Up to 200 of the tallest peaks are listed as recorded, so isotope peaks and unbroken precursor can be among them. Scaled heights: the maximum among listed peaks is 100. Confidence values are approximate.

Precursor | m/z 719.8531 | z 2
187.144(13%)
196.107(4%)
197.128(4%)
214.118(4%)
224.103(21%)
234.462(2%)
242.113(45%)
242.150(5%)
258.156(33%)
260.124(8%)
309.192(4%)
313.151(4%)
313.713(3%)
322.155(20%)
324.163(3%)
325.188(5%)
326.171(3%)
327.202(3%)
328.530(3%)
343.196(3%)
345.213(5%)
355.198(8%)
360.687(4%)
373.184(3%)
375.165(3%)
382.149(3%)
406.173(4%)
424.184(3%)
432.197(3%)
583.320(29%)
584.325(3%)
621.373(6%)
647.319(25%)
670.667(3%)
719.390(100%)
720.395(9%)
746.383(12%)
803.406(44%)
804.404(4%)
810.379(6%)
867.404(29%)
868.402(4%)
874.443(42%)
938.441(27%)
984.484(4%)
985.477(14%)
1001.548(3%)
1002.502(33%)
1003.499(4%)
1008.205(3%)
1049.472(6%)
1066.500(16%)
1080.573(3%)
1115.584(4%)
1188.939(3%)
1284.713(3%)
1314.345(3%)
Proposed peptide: GTTIQAGYPLDM(ox)R, 99%
PTMs: oxidation on M12 | Calculated monoisotopic mass: 1437.6922 Da | Precursor mass error: -0.4 ppm | Protein: Sulfate adenylyltransferase (sat, Q8KE30) | Organism: Chlorobaculum tepidum | Precursor neutral mass: 1437.692 Da | Order not shown by the fragments: G1-T3, P9-D11, M12-R13
Interpreted peaks:
| m/z | ion |
|---|---|
| 242.113 | b3-H2O |
| 803.406 | y7-CH4SO |
| 874.443 | y8-CH4SO |
| 258.156 | y2-CH4SO |
| 1002.502 | y9-CH4SO |
| 867.404 | y7 |
| 583.320 | y5-CH4SO |
| 938.441 | y8 |
| 647.319 | y5 |
| 322.155 | y2 |
| 1066.500 | y9 |
| 746.383 | y6-CH4SO |
| 355.198 | b4-H2O |
| 260.124 | b3 |
| 1049.472 | y9-NH3 |
| 810.379 | y6 |
| 325.188 | internal TIQ-H2O |
| 804.404 | y7-CH4SO isotope |
| 1003.499 | y9-CH4SO isotope |
| 1115.584 | y10-CH4SO |
| 868.402 | y7 isotope |
| 326.171 | internal PLD |
| 584.325 | y5-CH4SO isotope |
| 373.184 | y3-CH4SO |
| 343.196 | internal TIQ |

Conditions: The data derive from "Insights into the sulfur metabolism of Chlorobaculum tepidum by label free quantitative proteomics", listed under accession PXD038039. The biological material was derived from Chlorobaculum tepidum TLS. Recorded for this sample: material: whole cell lysate; time: 20 hours post incubation. The digesting enzyme was trypsin. MS2 fragmentation method: HCD.